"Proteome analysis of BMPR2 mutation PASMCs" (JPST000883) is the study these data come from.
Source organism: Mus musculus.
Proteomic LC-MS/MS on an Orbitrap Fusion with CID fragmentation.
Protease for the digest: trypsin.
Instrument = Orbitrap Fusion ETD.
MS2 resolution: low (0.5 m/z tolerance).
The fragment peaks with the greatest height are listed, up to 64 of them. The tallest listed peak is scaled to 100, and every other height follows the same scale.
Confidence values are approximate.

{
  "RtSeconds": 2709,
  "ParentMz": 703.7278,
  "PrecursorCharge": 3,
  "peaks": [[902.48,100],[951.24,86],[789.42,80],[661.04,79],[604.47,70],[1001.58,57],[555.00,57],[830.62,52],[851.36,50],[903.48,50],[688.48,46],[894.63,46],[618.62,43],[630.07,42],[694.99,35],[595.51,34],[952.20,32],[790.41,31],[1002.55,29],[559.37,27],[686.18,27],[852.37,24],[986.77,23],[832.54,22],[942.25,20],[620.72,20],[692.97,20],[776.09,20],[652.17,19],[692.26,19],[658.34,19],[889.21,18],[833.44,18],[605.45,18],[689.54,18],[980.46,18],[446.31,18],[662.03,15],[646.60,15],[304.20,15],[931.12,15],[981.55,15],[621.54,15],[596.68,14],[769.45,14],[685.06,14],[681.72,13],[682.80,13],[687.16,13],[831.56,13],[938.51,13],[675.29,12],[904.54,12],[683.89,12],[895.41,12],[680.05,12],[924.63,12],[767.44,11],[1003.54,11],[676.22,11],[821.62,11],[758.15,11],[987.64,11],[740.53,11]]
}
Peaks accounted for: b3-H2O (304.20), y4 (446.31), b11(2+) (555.00), y5 (559.37), b12(2+) (604.47), y11(2+) (630.07), b13(2+) (661.04), y6 (688.48), y6 13C (689.54), b15(2+) (776.09), y7 (789.42), y7 13C (790.41), y16(2+) (830.62), b16(2+) (832.54), b9 (851.36), b9 13C (852.37), b17(2+) (889.21), y17(2+) (894.63), y8 (902.48), y8 13C (903.48), b18(2+) (924.63), y18(2+) (951.24), b10 (980.46), y19(2+) (986.77), y9 (1001.58), y9 13C (1002.55)
Matches: {"HALKGAGTDEKVLTEIIASR": 0.99}
Modified residues: none | Chemical formula: C91H157N27O30 | Intensity explained: 63% | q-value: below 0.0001 | Neutral mass: 2108.162 Da